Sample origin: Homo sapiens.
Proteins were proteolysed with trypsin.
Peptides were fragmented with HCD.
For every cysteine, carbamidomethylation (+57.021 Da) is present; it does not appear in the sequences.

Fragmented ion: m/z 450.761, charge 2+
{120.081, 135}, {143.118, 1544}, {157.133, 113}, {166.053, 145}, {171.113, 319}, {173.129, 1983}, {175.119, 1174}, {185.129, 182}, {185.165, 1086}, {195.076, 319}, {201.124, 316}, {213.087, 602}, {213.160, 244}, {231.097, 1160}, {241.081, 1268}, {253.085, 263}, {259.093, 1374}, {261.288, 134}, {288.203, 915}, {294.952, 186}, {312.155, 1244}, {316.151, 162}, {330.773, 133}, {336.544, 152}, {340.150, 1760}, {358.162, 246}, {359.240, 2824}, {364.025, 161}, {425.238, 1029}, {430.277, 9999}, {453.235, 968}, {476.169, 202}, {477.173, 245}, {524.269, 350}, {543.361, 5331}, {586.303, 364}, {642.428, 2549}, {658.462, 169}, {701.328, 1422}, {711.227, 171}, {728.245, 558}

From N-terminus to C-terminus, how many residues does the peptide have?
Its length is 8 residues.

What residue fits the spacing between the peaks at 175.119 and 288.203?
The difference is 113.084, which corresponds to leucine or isoleucine (L/I), residue mass 113.084.

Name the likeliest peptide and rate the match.
EQ[Deamidated]VIAALR
Probability correct: 99%

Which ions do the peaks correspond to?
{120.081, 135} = ?, {143.118, 1544} = ?, {157.133, 113} = int. IA-28, {166.053, 145} = ?, {171.113, 319} = ?, {173.129, 1983} = ?, {175.119, 1174} = y1, {185.129, 182} = int. IA, {185.165, 1086} = int. VI-28, {195.076, 319} = ?, {201.124, 316} = ?, {213.087, 602} = ?, {213.160, 244} = int. VI, {231.097, 1160} = a2, {241.081, 1268} = b2-18, {253.085, 263} = ?, {259.093, 1374} = b2, {261.288, 134} = ?, {288.203, 915} = y2, {294.952, 186} = ?, {312.155, 1244} = ?, {316.151, 162} = ?, {330.773, 133} = ?, {336.544, 152} = ?, {340.150, 1760} = b3-18, {358.162, 246} = b3, {359.240, 2824} = y3, {364.025, 161} = ?, {425.238, 1029} = ?, {430.277, 9999} = y4, {453.235, 968} = b4-18, {476.169, 202} = ?, {477.173, 245} = ?, {524.269, 350} = b5-18, {543.361, 5331} = y5, {586.303, 364} = ?, {642.428, 2549} = y6, {658.462, 169} = ?, {701.328, 1422} = ?, {711.227, 171} = ?, {728.245, 558} = ?